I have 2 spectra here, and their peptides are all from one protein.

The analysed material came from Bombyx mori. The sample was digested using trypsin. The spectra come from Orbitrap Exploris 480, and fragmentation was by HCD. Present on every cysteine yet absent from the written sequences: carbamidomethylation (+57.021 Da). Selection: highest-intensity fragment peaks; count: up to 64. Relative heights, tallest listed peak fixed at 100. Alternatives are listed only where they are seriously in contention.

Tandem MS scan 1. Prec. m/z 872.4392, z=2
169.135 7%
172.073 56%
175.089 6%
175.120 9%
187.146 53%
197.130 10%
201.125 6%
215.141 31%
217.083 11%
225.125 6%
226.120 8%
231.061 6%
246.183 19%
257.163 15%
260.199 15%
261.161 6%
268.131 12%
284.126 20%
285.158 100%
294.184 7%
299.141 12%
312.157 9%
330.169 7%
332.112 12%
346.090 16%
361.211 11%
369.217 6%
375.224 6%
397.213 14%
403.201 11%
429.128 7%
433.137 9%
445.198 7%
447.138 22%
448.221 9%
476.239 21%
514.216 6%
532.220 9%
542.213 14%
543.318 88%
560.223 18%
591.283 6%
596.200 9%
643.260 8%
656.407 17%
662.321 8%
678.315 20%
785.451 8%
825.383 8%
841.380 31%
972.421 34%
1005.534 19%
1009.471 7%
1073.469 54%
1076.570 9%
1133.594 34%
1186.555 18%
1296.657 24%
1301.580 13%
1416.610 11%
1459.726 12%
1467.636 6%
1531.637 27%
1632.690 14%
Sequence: NGLYYGAGYELPADLK
P(correct): 99%
Fragment ions:
285.158: b3
543.318: y5
172.073: b2
1133.594: y11
1296.657: y12
284.126: internal PAD
1005.534: y9
656.407: y6
260.199: y2
257.163: a3
397.213: internal LPAD
1459.726: y13
268.131: b3-NH3
1076.570: y10
448.221: b4
785.451: y7
375.224: y3
Looks chimeric with: ITDDDLTM(+15.99)YWDDVK/2 at m/z 873.39, with b2 215.141, y2 246.183, b3 330.169, y3 361.211, b4 445.198, y4 476.239, b5 560.223, y5 662.321, y6 825.383, y7 972.421, y8 1073.469, y9 1186.555, y10 1301.580, y11 1416.610, y12 1531.637, y13 1632.690

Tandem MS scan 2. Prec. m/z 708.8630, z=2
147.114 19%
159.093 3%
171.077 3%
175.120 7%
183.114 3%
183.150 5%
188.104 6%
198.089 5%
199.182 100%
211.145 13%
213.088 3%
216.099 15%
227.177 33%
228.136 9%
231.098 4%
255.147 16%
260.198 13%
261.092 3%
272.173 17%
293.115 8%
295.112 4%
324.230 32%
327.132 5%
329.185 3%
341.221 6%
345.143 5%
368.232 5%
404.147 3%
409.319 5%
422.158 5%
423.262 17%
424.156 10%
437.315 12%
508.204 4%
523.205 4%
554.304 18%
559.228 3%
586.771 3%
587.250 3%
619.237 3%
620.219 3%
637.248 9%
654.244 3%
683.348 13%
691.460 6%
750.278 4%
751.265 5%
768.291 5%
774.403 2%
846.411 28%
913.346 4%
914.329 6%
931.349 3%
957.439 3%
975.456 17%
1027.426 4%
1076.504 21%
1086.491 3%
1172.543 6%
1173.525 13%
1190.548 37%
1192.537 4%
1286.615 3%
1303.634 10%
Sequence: ILNTEYEMYLK
P(correct): 99%
Fragment ions:
199.182: a2
1190.548: y9
227.177: b2
846.411: y6
1076.504: y8
147.114: y1
554.304: y4
975.456: y7
423.262: y3
216.099: internal NT
260.198: y2
683.348: y5
1173.525: y9-NH3
424.156: internal YEM
1303.634: y10
228.136: internal LN
293.115: internal EY
188.104: internal NT-CO
341.221: b3
1172.543: y9-H2O
198.089: internal NT-H2O
345.143: internal NTE
327.132: internal NTE-H2O
422.158: internal EYE
523.205: internal TEYE
508.204: internal NTEY
295.112: internal MY
231.098: internal TE
586.771: y9-H2O++
957.439: y7-H2O
1286.615: y10-NH3
404.147: internal EYE-H2O
329.185: internal LNT
213.088: internal TE-H2O
261.092: internal EM

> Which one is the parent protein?
30K protein 14 (119628327, H9B447).

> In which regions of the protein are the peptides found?
NGLYYGAGYELPADLK (174-189), ILNTEYEMYLK (340-350).

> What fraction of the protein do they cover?
The covered part amounts to 27 of 436 residues (6%).